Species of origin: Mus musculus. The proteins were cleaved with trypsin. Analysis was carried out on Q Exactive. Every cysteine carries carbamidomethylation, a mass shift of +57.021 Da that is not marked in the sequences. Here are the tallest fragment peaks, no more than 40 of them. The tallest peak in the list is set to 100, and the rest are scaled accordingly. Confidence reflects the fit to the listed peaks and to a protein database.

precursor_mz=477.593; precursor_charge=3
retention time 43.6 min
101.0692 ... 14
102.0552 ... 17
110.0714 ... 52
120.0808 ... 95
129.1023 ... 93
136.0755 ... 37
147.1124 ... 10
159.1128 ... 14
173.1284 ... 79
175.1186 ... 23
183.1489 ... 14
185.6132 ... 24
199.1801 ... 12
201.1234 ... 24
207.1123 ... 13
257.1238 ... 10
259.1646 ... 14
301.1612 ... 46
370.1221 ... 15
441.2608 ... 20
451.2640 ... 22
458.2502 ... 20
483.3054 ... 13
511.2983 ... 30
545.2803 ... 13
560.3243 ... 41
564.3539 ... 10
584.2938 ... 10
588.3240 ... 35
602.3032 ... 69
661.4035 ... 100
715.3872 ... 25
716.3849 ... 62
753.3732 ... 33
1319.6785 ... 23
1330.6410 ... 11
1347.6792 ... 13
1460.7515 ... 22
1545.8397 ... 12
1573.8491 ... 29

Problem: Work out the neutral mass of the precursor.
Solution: The value is 1429.757 Da, the product of (m/z − 1.00728) and 3.

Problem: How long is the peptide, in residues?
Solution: 13 residues.

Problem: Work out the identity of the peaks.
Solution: 120.0808 (imm. F), 602.3032 (y5), 716.3849 (b7), 588.3240 (b6), 715.3872 (y6), 185.6132 (b4^2+), 175.1186 (y1), 458.2502 (y3), 441.2608 (b5), 101.0692 (imm. Q), 545.2803 (y4), 584.2938 (y5-H2O)

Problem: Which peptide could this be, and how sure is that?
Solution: AARAAFQLGSPWR
Probability: 99%

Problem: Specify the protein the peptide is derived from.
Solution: Aldehyde dehydrogenase, mitochondrial (Aldh2, P47738), residues 84 to 96.

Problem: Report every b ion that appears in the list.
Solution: b4, b5, b6 and b7.

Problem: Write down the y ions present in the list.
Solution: y1, y3, y4, y5 and y6.